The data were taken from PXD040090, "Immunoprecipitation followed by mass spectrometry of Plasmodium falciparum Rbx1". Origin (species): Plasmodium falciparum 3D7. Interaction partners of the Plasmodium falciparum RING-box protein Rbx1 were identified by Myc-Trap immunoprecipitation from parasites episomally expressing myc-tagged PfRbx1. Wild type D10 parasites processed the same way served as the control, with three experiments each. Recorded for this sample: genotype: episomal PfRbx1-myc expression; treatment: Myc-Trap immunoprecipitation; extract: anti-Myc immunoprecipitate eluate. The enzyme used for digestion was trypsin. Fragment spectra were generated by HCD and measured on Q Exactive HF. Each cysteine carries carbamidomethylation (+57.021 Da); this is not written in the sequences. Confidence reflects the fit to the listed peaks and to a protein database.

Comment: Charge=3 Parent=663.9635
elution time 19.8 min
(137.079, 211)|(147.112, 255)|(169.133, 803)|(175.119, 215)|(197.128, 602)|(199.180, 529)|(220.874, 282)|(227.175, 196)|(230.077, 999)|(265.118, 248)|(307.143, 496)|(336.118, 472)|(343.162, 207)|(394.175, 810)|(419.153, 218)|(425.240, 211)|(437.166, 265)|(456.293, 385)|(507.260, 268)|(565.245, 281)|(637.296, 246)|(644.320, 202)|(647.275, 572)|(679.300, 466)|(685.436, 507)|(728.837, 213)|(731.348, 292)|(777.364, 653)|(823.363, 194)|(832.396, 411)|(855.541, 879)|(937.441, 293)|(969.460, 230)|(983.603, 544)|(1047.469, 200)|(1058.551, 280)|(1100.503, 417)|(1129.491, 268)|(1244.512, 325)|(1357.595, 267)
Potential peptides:
1. N[+0.9840]GYTPVLDCHTSHISCK	95%
Theoretical neutral mass: 1988.8720 Da
Precursor mass error: -1.7 ppm
Explained intensity: 54%
Cleavages seen: 14 of 16
Protein: Elongation factor 1-alpha (PF3D7_1357000, Q8I0P6)
Residues: 341-357
Observed mass: 1988.869 Da
Matched peaks:
394.18	y(3)
169.13	int(PV-CO)
777.36	y(13)++
197.13	int(PV)
307.14	y(2)
336.12	b(3)
679.30	y(11)++
832.40	y(7)
1244.51	y(10)
731.35	y(6)
565.25	y(9)++
507.26	y(4)
1129.49	y(9)
1357.60	y(11)
437.17	b(4)
147.11	y(1)
265.12	int(YT)
969.46	y(8)
419.15	b(4)-H2O
728.84	y(12)++
425.24	int(PVLD)
644.32	y(5)